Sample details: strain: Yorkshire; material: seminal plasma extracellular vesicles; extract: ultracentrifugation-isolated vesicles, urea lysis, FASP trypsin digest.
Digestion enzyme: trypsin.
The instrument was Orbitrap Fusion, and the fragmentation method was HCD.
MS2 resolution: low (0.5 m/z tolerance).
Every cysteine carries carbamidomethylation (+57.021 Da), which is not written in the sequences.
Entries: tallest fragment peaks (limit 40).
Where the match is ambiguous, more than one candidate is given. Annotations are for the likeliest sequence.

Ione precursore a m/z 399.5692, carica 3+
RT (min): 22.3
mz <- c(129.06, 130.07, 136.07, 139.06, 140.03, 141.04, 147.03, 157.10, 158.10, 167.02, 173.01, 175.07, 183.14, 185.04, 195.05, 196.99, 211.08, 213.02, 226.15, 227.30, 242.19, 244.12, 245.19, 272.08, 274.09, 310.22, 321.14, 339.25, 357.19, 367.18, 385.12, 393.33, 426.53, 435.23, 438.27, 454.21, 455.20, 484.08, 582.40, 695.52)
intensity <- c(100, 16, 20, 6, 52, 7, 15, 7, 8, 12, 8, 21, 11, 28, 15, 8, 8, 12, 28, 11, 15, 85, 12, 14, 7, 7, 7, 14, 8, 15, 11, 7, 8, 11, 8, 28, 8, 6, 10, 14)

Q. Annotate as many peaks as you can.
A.
mz,ion
147.03,y1
244.12,y2
357.19,y3
454.21,y4
582.40,y5
195.05,y5^3
695.52,y6
426.53,y8^2
129.06,y1-H2O
226.15,y2-H2O
339.25,y3-H2O
213.02,b2-H2O
385.12,b4-H2O
455.20,y4 13C

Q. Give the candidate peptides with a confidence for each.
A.
* ETDGVLKPLPK (prob. 99%)

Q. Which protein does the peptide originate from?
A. Alanine--tRNA ligase (AARS, A0A4X1ST55), residues 305 to 315 (not unique: other genes encoding it, 1).

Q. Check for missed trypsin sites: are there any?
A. The peptide contains none.

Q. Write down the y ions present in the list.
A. y1, y2, y3, y4, y5, y6 and y8.